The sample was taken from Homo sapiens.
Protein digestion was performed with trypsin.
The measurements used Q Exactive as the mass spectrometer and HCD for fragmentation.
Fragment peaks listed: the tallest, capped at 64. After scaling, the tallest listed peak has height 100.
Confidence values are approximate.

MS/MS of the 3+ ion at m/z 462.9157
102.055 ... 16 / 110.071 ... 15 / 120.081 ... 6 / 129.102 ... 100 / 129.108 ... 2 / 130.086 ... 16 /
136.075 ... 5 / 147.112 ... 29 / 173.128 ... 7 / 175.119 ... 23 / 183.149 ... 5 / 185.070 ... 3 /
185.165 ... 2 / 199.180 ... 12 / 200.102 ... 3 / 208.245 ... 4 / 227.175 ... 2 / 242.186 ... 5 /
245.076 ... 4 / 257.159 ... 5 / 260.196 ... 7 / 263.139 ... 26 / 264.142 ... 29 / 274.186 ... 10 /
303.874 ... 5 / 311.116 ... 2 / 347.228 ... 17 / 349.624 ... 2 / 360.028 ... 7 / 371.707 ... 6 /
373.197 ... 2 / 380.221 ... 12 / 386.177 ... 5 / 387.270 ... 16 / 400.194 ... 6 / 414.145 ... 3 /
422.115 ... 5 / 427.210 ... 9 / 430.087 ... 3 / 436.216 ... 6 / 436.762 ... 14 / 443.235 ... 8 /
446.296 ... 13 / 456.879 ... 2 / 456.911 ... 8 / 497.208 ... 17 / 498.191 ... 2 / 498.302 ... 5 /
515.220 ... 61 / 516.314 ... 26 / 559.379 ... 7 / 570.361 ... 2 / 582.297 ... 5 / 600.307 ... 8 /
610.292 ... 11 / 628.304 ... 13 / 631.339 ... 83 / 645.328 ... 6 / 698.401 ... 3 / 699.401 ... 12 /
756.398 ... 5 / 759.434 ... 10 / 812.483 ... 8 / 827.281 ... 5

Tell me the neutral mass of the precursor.
Applying (m/z − 1.00728) × 3 yields 1385.725 Da.

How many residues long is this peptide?
Residues: 11.

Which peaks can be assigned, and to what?
631.339 (y(5)) | 515.220 (b(4)) | 516.314 (y(4)) | 175.119 (y(1)) | 497.208 (b(4)-H2O) | 102.055 (a(1)) | 387.270 (y(3)) | 436.762 (y(7)^2) | 628.304 (b(5)) | 380.221 (y(6)^2) | 610.292 (b(5)-H2O) | 759.434 (y(6)) | 274.186 (y(2)) | 427.210 (b(7)-H2O^2) | 600.307 (a(5)) | 456.911 (parent-H2O^3) | 436.216 (b(7)^2) | 371.707 (y(6)-NH3^2) | 400.194 (b(3)) | 386.177 (int NRD) | 498.302 (y(4)-H2O) | 257.159 (y(2)-NH3) | 756.398 (b(6)) | 242.186 (int LK) | 245.076 (int DE) | 498.191 (b(4)-NH3)

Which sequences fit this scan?
ENRDLKDEIVR
Match probability: 0.99
Other contenders: none in contention

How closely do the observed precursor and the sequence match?
The mass error is -0.7 ppm, as the calculated m/z is 462.9160.

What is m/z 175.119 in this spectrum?
Peak at m/z 175.119, assigned y(1): the last residue (R), charge 1+.

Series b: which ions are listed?
b3, b4, b5, b6 and b7.